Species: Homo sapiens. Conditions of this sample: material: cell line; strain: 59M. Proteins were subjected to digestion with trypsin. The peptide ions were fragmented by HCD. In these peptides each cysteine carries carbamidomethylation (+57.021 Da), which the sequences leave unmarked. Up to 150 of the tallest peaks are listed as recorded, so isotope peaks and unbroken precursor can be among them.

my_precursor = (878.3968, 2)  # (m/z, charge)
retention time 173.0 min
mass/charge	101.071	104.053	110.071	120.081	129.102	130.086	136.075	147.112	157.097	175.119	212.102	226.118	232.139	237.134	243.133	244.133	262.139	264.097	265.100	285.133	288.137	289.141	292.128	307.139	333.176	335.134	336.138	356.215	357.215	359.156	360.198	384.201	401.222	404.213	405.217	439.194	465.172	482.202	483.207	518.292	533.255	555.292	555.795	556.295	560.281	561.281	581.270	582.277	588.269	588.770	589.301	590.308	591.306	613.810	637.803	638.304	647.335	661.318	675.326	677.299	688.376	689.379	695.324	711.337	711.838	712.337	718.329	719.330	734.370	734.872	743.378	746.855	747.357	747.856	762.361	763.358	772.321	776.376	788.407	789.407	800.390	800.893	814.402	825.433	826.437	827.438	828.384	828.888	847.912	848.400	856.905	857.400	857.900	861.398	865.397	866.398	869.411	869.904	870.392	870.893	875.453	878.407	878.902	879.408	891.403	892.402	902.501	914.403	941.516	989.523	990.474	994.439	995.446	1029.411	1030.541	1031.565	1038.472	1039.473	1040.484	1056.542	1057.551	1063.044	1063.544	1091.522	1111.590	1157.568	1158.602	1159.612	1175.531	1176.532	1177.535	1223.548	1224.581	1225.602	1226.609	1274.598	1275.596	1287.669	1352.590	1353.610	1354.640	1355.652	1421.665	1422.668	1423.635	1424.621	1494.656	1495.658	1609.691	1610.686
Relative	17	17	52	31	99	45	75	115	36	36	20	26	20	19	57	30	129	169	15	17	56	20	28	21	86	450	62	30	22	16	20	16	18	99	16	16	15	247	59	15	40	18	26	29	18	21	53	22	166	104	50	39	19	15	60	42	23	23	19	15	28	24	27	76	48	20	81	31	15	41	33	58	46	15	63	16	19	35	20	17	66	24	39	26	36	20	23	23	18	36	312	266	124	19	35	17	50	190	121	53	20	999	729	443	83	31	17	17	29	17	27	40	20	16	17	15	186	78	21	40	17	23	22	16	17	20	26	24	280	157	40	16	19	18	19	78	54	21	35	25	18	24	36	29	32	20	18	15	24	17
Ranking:
  [Carbamyl]-GYAFVHFETQEAADK (confident)
Mods: carbamylation on the N-terminus; Formula: C79H110N20O26; Theoretical neutral mass: 1754.7900 Da; Error: -6.2 ppm; Share of listed intensity explained: 45%; Protein: Polyadenylate-binding protein 4 (PABPC4, Q13310); Position in protein: 139-153; Observed mass: 1754.779 Da; Order taken from the database: none
Annotation:
147.112,y1
262.139,y2
333.176,y3
404.213,y4
533.255,y5
661.318,y6
762.361,y7
891.403,y8
1038.472,y9
1175.531,y10
588.269,y10(2+)
1274.598,y11
637.803,y11(2+)
1421.665,y12
711.337,y12(2+)
746.855,y13(2+)
828.384,y14(2+)
264.097,b2
335.134,b3
482.202,b4
581.270,b5
718.329,b6
865.397,b7
994.439,b8
1223.548,b10
1352.590,b11
1423.635,b12
1494.656,b13
1609.691,b14
129.102,y1-H2O
130.086,y1-NH3
307.139,a3
237.134,int(VH)
285.133,int(HF)
359.156,int(ETQ)
384.201,int(FVH)
101.071,immonium Q
110.071,immonium H
120.081,immonium F
136.075,immonium Y
265.100,b2 13C
336.138,b3 13C
405.217,y4 13C
483.207,b4 13C
582.277,b5 13C
588.770,y10(2+) 13C
638.304,y11(2+) 13C
711.838,y12(2+) 13C
712.337,y12(2+) 13C2
719.330,b6 13C
747.357,y13(2+) 13C
747.856,y13(2+) 13C2
763.358,y7 13C
828.888,y14(2+) 13C
866.398,b7 13C
892.402,y8 13C
995.446,b8 13C
1039.473,y9 13C
1040.484,y9 13C2
1176.532,y10 13C
1177.535,y10 13C2
1275.596,y11 13C
1422.668,y12 13C
1495.658,b13 13C
1610.686,b14 13C